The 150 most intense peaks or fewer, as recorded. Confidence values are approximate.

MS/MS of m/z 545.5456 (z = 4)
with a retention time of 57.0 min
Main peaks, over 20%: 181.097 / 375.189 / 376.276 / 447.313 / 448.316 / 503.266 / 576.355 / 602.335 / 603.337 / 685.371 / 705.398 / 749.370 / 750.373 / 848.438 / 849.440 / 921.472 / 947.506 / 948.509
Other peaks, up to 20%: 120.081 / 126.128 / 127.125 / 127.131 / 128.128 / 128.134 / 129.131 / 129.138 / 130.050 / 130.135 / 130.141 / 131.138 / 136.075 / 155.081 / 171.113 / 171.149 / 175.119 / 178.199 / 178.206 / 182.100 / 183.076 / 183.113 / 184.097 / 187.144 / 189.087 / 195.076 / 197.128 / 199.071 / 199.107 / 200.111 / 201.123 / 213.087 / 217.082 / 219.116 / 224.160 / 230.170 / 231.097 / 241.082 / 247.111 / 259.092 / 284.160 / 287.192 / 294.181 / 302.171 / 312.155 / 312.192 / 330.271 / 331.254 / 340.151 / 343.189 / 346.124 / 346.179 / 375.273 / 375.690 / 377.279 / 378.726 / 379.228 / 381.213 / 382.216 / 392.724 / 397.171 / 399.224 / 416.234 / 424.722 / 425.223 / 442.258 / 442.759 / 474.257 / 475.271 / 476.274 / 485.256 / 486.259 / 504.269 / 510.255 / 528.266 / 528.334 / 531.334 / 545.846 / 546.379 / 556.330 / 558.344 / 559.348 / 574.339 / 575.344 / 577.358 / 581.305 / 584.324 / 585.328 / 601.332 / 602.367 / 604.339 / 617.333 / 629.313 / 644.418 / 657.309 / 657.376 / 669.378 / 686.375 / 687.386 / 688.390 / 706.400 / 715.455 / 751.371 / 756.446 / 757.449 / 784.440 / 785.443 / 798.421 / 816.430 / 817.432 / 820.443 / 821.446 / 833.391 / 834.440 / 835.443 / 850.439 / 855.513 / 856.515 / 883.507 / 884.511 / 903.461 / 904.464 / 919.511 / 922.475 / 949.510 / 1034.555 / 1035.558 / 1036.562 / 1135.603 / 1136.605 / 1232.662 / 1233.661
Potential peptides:
* (tmt)-GESVM(ox)VVPTLSEEEAK(tmt), probability 99%
Mods: a TMT 6/10/11-plex tag on the N-terminus, oxidation on M5 and a TMT 6/10/11-plex tag on K16 | Error: +1.7 ppm | Bond coverage: 15 of 15 | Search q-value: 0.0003 | Observed mass: 2178.153 Da | Residues whose order the peaks leave open: none
Interpreted peaks:
376.276 → y1 +K(tmt)
447.313 → y2 +A
224.160 → y2^2
576.355 → y3 +E
705.398 → y4 +E
834.440 → y5 +E
921.472 → y6 +S
1034.555 → y7 +L
1135.603 → y8 +T
1232.662 → y9 +P
287.192 → b1 +(tmt)-G
416.234 → b2 +E
503.266 → b3 +S
602.335 → b4 +V
749.370 → b5 +M(ox)
848.438 → b6 +V
947.506 → b7 +V
558.344 → y3-18
687.386 → y4-18
816.430 → y5-18
903.461 → y6-18
485.256 → b3-18
584.324 → b4-18
685.371 → b5-64
784.440 → b6-64
883.507 → b7-64
475.271 → a3
574.339 → a4
820.443 → a6
919.511 → a7
171.113 → int(PT-28)
181.097 → int(PT-18)
183.113 → int(LS-18)
189.087 → int(ES-28)
197.128 → int(VP)
199.071 → int(ES-18)
199.107 → int(PT)
201.123 → int(LS)
217.082 → int(ES)
219.116 → int(VM(ox)-28)
231.097 → int(EE-28)
241.082 → int(EE-18)
247.111 → int(VM(ox))
259.092 → int(EE)
284.160 → int(TLS-18)
294.181 → int(PTL-18)
302.171 → int(TLS)
312.192 → int(PTL)
346.124 → int(SEE)
346.179 → int(VM(ox)V)
399.224 → int(PTLS)
528.266 → int(PTLSE)
657.309 → int(PTLSEE)
230.170 → intact tag
126.128 → tag reporter
127.125 → tag reporter
127.131 → tag reporter
128.128 → tag reporter
128.134 → tag reporter
129.131 → tag reporter
129.138 → tag reporter
130.135 → tag reporter
130.141 → tag reporter
131.138 → tag reporter
182.100 → int(PT-18) M+1
200.111 → int(PT) M+1
377.279 → y1 M+1
448.316 → y2 M+1
476.274 → a3 M+1
486.259 → b3-18 M+1
504.269 → b3 M+1
559.348 → y3-18 M+1
575.344 → a4 M+1
577.358 → y3 M+1
585.328 → b4-18 M+1
603.337 → b4 M+1
604.339 → b4 M+2
686.375 → b5-64 M+1
688.390 → y4-18 M+1
706.400 → y4 M+1
750.373 → b5 M+1
751.371 → b5 M+2
785.443 → b6-64 M+1
817.432 → y5-18 M+1
821.446 → a6 M+1
835.443 → y5 M+1
849.440 → b6 M+1
850.439 → b6 M+2
884.511 → b7-64 M+1
904.464 → y6-18 M+1
922.475 → y6 M+1
948.509 → b7 M+1
949.510 → b7 M+2
1035.558 → y7 M+1
1036.562 → y7 M+2
1136.605 → y8 M+1
1233.661 → y9 M+1

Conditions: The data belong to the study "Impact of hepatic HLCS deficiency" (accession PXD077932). The sample under study is from Mus musculus. Peptides were generated by digestion with trypsin. The fragmentation method was HCD, and the measurements were made on Orbitrap Fusion Lumos.